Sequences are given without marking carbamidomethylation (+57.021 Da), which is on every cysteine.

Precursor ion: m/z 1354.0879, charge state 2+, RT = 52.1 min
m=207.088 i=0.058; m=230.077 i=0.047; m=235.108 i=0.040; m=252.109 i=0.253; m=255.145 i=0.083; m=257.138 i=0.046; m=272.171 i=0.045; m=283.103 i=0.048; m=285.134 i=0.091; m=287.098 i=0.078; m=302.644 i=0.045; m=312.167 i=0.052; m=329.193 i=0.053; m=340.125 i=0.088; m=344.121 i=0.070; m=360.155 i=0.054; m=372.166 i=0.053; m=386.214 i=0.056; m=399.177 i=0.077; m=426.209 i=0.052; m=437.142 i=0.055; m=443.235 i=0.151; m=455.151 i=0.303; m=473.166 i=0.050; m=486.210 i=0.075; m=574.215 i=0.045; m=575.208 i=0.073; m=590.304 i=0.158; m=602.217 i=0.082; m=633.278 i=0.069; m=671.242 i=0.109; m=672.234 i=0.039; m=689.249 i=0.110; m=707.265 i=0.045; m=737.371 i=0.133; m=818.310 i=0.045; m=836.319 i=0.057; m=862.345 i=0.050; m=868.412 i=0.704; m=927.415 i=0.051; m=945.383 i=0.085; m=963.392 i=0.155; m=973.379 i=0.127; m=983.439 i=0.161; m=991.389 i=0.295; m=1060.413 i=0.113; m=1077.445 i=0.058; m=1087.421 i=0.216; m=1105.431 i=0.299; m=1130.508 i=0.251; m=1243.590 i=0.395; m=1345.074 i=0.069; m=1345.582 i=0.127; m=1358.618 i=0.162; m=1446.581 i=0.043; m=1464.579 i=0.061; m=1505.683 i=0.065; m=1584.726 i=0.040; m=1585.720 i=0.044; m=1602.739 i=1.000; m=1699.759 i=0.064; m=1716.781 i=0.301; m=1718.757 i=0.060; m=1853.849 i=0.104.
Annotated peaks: {"internal GGD": 230.077, "internal FS": 235.108, "internal HN": 252.109, "y2-NH3+": 255.145, "internal FH-CO": 257.138, "y2+": 272.171, "b4-H2O+": 283.103, "internal FH": 285.134, "internal GGGD": 287.098, "y3-NH3+": 312.167, "y3+": 329.193, "b5-H2O+": 340.125, "internal PFD": 360.155, "internal SFH": 372.166, "y4+": 386.214, "internal FHN": 399.177, "y5-NH3+": 426.209, "y5+": 443.235, "b6-H2O+": 455.151, "b6+": 473.166, "internal SFHN": 486.210, "y6+": 590.304, "b7-H2O+": 602.217, "b8-H2O+": 689.249, "b8+": 707.265, "y7+": 737.371, "b9-H2O+": 836.319, "y8+": 868.412, "y16++": 927.415, "a10+": 963.392, "b10-H2O+": 973.379, "y9+": 983.439, "b10+": 991.389, "b11-H2O+": 1087.421, "b11+": 1105.431, "y10+": 1130.508, "y11+": 1243.590, "precursor-H2O++": 1345.074, "precursor-NH3++": 1345.582, "y12+": 1358.618, "b14-H2O+": 1446.581, "b14+": 1464.579, "y13+": 1505.683, "y14-H2O+": 1584.726, "y14-NH3+": 1585.720, "y14+": 1602.739, "y15-NH3+": 1699.759, "y15+": 1716.781, "y16+": 1853.849}
Candidate: EGGGGDFSFHNPFDIFDMFFGGGPR (confident)
Mods: none; Error: +0.5 ppm; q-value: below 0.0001; Precursor neutral mass: 2706.161 Da

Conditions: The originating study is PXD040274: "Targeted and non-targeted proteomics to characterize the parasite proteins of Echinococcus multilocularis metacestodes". Biological source: Echinococcus multilocularis. Recorded for this sample: material: metacestode vesicle tissue; method: nanoLC C18, Q Exactive, data-dependent label-free. Proteins were proteolysed with trypsin. MS2 fragmentation method: HCD.